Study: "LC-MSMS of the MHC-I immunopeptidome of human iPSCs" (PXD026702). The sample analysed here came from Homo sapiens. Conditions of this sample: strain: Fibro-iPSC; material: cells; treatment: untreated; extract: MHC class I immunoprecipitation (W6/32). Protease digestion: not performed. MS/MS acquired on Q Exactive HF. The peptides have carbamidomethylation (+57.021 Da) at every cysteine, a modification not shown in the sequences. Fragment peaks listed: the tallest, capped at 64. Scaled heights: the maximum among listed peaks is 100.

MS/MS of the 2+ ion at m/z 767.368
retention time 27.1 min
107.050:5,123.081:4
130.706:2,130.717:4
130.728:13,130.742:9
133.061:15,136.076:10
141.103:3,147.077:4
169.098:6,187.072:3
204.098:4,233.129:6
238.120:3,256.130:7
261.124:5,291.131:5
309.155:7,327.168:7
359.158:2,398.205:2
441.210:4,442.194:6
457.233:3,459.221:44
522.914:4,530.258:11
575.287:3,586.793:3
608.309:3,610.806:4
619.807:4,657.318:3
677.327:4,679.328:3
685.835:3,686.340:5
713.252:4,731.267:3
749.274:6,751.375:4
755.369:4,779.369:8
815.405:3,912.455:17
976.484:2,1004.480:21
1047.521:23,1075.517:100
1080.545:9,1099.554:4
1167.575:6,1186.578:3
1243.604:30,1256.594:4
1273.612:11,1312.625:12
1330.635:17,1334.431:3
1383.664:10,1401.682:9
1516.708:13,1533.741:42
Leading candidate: YPSSSRTPQAPASAN
Conf.: firm, 99%
Next best: nothing close
Chemical formula: C64H100N20O24 | Share of listed intensity explained: 78% | Backbone bonds with an ion: 11 of 14 | Protein: Serine/arginine repetitive matrix protein 2 (SRRM2, Q9UQ35) | Protein positions: 2323-2337 | Residues whose order the peaks leave open: S5-T7, P8-Q9
Marked peaks:
ion	m/z
y1	133.061
imm. Y	136.076
int. AP-CO	141.103
int. AP	169.098
y2-NH3	187.072
y2	204.098
a2	233.129
int. PAS-H2O	238.120
int. PAS	256.130
b2	261.124
y3	291.131
int. TPQ-H2O	309.155
int. TPQ	327.168
int. PSSS	359.158
int. TPQA	398.205
y5-H2O	441.210
y5-NH3	442.194
y5	459.221
y6	530.258
b11^2+	586.793
b13-NH3^2+	657.318
y14-NH3^2+	677.327
y14^2+	685.835
a7	751.375
y8	755.369
b7	779.369
a9	976.484
b9	1004.480
a10	1047.521
b10	1075.517
y11	1099.554
y12	1186.578
b12	1243.604
y13-NH3	1256.594
y13	1273.612
b13-H2O	1312.625
b13	1330.635
b14-H2O	1383.664
b14	1401.682
precursor	1533.741